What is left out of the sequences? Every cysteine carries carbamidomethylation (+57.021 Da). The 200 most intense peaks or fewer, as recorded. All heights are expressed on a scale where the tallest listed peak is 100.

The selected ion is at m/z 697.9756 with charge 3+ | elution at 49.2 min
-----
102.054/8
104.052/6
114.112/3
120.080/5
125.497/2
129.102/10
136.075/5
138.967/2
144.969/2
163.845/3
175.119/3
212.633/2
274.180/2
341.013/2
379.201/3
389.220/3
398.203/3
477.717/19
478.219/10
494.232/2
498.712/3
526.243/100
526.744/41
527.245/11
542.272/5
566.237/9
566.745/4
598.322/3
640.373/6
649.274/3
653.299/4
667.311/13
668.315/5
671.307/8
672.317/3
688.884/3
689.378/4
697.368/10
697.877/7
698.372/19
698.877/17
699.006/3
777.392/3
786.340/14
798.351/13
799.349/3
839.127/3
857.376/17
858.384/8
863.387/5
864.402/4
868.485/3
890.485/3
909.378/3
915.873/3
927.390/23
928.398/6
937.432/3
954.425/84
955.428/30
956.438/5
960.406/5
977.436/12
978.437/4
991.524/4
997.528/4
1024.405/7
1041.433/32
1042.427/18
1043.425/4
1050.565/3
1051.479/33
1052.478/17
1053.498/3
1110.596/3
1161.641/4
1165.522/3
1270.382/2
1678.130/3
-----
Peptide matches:
1) KM[+15.9949]LYDMENPPADEYFGR, probability 0.99
Mass error: -1.3 ppm
Source protein: Lipoma-preferred partner (LPP, Q93052)
Protein positions: 399-415
Stretches of unproven order: K1-L3, Y4-D5, Y14-G16
Peak annotations:
  102.054 immonium E
  104.052 immonium M
  120.080 immonium F
  136.075 immonium Y
  175.119 y1
  389.220 b3
  477.717 y8++
  478.219 y8++ 13C
  526.243 y9++
  526.744 y9++ 13C
  527.245 y9++ 13C2
  542.272 y4
  653.299 y5-H2O
  667.311 b5
  668.315 b5 13C
  671.307 y5
  786.340 y6
  798.351 b6
  799.349 b6 13C
  857.376 y7
  858.384 y7 13C
  863.387 b7-CH4SO
  909.378 b7-H2O
  927.390 b7
  928.398 b7 13C
  954.425 y8
  955.428 y8 13C
  956.438 y8 13C2
  977.436 b8-CH4SO
  978.437 b8-CH4SO 13C
  1024.405 b8-NH3
  1041.433 b8
  1042.427 b8 13C
  1043.425 b8 13C2
  1051.479 y9
  1052.478 y9 13C
  1165.522 y10

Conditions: The sample under study is from Homo sapiens. Enzymatic digestion was performed using trypsin. The fragmentation method was HCD.